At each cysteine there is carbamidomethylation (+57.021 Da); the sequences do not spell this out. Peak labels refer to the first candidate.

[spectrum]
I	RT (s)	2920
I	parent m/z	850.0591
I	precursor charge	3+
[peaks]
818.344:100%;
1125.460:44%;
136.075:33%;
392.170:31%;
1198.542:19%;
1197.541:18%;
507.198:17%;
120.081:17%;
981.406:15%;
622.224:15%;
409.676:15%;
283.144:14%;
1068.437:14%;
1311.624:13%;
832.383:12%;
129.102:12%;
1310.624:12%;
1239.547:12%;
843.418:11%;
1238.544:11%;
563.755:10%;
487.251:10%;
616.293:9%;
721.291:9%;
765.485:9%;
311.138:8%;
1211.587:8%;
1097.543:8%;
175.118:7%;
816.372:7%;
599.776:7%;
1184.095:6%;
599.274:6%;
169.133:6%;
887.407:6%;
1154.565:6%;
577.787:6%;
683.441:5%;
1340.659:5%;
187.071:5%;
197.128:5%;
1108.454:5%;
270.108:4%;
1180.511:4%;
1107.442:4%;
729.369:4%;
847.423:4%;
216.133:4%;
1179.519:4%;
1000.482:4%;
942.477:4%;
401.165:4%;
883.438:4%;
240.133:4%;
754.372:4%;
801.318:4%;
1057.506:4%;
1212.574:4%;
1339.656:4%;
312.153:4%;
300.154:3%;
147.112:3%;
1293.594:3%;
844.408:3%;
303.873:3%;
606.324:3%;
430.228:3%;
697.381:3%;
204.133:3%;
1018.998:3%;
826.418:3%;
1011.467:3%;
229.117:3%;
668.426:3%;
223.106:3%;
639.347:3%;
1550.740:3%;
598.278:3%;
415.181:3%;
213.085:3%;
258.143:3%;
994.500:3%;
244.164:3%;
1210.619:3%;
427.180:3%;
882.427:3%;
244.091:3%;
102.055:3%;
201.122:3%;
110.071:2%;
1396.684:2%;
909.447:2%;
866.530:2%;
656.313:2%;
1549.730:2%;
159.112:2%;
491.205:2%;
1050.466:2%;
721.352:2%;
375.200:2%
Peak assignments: y1 +R at 175.118; y3 +GC at 392.170; y4 +D at 507.198; y5 +D at 622.224; y6 +V at 721.291; y7 +P at 818.344; y7 2+ at 409.676; y8 +Y at 981.406; y8 2+ at 491.205; y9 +S at 1068.437; y10 +G at 1125.460; y11 +L at 1238.544; b2 +FY at 311.138; b5 +SKL at 639.347; b6 +D at 754.372; b7 +Q at 882.427; b8 +E at 1011.467; b9 2+ +D at 563.755; b10 +A at 1197.541; b10 2+ at 599.274; b11 +L at 1310.624; y7-NH3 at 801.318; y7-NH3 2+ at 401.165; y10-H2O at 1107.442; b10-H2O at 1179.519; b10-NH3 at 1180.511; b11-NH3 at 1293.594; b14-NH3 at 1550.740; a2 at 283.144; int. PV-CO at 169.133; int. DA at 187.071; int. PV at 197.128; int. LD-CO at 201.122; int. SK at 216.133; int. LD at 229.117; int. LGS-H2O at 240.133; int. DQ at 244.091; int. LGS at 258.143; int. DAL at 300.154; int. PVD at 312.153; int. PVDD at 427.180; E immonium at 102.055; F immonium at 120.081; Y immonium at 136.075; b10 2+ isotope at 599.776; y10-H2O isotope at 1108.454; b10 isotope at 1198.542; y11 isotope at 1239.547; b11 isotope at 1311.624
Sequence: FYSKLDQEDALLGSYPVDDGCR, near certain, 99%
Elemental formula: C111H166N28O39S | Calculated monoisotopic mass: 2547.1588 Da | Precursor mass error: -1.3 ppm | Share of listed intensity explained: 70% | Cleavages seen: 17 of 21 | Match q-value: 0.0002 | Measured neutral mass: 2547.155 Da

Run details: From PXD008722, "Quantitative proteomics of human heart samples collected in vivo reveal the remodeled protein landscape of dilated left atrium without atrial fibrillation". The sample under study is from Homo sapiens. Conditions of this sample: material: right atrium biopsy; clinical group: mitral valve regurgitation; fraction: 11. Proteins were digested with trypsin. Fragmentation was carried out by HCD, with Q Exactive as the instrument.